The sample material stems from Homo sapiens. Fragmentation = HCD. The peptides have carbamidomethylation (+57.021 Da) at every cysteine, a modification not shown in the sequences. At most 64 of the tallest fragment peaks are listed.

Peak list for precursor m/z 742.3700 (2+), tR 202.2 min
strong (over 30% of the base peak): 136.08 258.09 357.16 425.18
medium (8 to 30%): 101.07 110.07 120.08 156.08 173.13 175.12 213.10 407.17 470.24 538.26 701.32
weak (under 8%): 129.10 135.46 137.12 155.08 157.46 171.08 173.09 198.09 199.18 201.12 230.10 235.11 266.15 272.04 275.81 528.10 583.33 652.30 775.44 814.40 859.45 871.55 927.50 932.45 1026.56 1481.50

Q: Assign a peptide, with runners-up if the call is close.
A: EAPCVLIYIPDGH 99%

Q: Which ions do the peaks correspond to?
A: 156.08 y1 | 213.10 y2 | 425.18 y4 | 538.26 y5 | 701.32 y6 | 814.40 y7 | 927.50 y8 | 1026.56 y9 | 407.17 y4-H2O | 173.09 a2 | 230.10 int. PC-CO | 258.09 int. PC | 357.16 int. PCV | 470.24 int. PCVL | 583.33 int. PCVLI | 110.07 Imm-H | 136.08 Imm-Y

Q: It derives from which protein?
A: Bifunctional glutamate/proline--tRNA ligase (EPRS1, P07814), residues 694 to 706.

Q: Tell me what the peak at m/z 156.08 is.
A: The peak at m/z 156.08 belongs to y1, i.e. the last residue (H), charge 1+.